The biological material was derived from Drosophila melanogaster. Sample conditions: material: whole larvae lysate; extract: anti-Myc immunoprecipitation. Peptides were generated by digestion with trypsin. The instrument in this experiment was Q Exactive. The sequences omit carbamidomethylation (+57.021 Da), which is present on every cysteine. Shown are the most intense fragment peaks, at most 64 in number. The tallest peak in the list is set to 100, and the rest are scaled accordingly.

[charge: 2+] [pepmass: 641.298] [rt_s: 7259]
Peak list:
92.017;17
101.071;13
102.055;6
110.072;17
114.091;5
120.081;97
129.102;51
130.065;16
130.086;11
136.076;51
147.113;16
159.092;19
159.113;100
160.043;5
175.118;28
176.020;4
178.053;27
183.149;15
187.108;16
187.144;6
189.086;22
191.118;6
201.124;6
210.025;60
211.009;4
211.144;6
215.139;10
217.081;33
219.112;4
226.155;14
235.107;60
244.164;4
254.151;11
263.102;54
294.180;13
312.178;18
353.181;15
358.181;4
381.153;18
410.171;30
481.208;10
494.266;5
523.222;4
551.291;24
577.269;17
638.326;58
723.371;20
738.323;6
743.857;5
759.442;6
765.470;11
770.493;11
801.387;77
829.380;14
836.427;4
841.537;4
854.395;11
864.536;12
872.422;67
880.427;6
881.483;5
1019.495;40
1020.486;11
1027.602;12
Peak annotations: 175.118 -> y1 +R; 494.266 -> y4 +GVY; 551.291 -> y5 +G; 638.326 -> y6 +S; 801.387 -> y7 +Y; 872.422 -> y8 +A; 1019.495 -> y9 +F; 263.102 -> b2 +DF; 410.171 -> b3 +F; 481.208 -> b4 +A; 235.107 -> a2; 191.118 -> internal FA-CO; 219.112 -> internal FA; 120.081 -> immonium F; 136.076 -> immonium Y
Plausible peptides:
* DFFAYSGGVYR, probability 99%
Chemical formula: C61H80N14O17
Calculated mass: 1280.5826 Da
Share of listed intensity explained: 45%
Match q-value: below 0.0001
From protein: RE01730p (Swim, Q7JWQ7)
Position in protein: 344-354
Stretches of unproven order: D1-F2, G8-Y10